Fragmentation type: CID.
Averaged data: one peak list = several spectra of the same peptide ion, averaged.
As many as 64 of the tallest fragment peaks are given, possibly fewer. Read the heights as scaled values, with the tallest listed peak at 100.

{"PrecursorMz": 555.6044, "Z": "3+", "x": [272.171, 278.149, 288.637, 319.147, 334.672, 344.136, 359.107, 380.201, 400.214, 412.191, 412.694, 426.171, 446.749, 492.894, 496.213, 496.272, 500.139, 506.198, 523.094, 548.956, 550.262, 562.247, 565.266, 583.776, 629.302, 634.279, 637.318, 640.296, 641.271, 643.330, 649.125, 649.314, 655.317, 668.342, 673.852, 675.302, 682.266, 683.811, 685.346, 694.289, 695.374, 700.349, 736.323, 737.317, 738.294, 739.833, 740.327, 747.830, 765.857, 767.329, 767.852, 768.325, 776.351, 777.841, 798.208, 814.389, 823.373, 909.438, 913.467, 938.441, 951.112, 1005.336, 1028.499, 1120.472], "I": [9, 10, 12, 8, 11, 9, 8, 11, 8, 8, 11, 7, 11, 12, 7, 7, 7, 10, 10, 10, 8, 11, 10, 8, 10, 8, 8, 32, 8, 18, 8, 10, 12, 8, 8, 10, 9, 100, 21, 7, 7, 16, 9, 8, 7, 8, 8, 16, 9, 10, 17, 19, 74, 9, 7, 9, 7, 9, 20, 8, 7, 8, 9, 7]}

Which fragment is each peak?
y2: 272.171
y6: 685.346
y7: 814.389
y8: 913.467
y9: 1028.499
y12++: 640.296
y13++: 683.811
y14++: 747.830
y15++: 776.351
b7: 637.318
b7++: 319.147
y4-H2O: 496.272
y6-NH3: 668.342
y6-NH3++: 334.672
y13-NH3++: 675.302
y15-H2O++: 767.329
y15-NH3++: 767.852
b15-NH3++: 737.317
int DVE: 344.136

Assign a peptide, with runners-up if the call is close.
LGQSGGHDVEGNELPR
Certainty: very strong

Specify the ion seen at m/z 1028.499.
The signal at m/z 1028.499 corresponds to y9, namely the last 9 residues (DVEGNELPR), charge 1+.